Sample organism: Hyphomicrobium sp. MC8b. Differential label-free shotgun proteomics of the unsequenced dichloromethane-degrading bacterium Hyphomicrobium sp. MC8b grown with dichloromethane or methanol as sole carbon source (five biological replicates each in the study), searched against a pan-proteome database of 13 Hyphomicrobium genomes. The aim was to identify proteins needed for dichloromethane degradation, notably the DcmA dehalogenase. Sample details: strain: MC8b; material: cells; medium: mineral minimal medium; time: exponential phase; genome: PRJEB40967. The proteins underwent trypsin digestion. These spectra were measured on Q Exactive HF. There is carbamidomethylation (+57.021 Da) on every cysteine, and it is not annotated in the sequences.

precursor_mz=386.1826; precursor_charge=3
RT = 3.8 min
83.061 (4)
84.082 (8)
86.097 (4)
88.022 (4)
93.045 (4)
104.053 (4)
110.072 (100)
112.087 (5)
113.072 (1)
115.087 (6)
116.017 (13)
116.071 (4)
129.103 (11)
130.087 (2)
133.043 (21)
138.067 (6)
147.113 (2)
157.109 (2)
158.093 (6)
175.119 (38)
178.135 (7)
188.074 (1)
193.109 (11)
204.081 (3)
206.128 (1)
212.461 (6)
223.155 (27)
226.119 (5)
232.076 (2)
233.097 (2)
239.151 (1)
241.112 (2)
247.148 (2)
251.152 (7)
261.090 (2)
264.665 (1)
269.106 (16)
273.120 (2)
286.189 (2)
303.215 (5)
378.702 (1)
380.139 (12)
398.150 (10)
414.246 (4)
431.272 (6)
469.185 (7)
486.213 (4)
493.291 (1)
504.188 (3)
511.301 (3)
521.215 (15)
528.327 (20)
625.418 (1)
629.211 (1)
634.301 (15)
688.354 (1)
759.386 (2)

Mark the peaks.
- y1, 175.119
- y2, 303.215
- y3, 431.272
- y4, 528.327
- y4²⁺, 264.665
- y5, 688.354
- y6, 759.386
- b2, 269.106
- b3, 398.150
- b4, 469.185
- b5, 629.211
- y1-H2O, 157.109
- y1-NH3, 158.093
- y2-NH3, 286.189
- y3-NH3, 414.246
- y4-NH3, 511.301
- b3-H2O, 380.139
- a2, 241.112
- AC-CO internal, 204.081
- PQ internal, 226.119
- AC internal, 232.076
- ME-CO internal, 233.097
- ME internal, 261.090
- imm. K-NH3, 84.082
- imm. M, 104.053
- imm. H, 110.072
- imm. R-NH3, 112.087
- imm. C(cam), 133.043

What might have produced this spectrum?
  HMEACPQKR | almost certain

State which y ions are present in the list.
y1, y2, y3, y4, y5 and y6.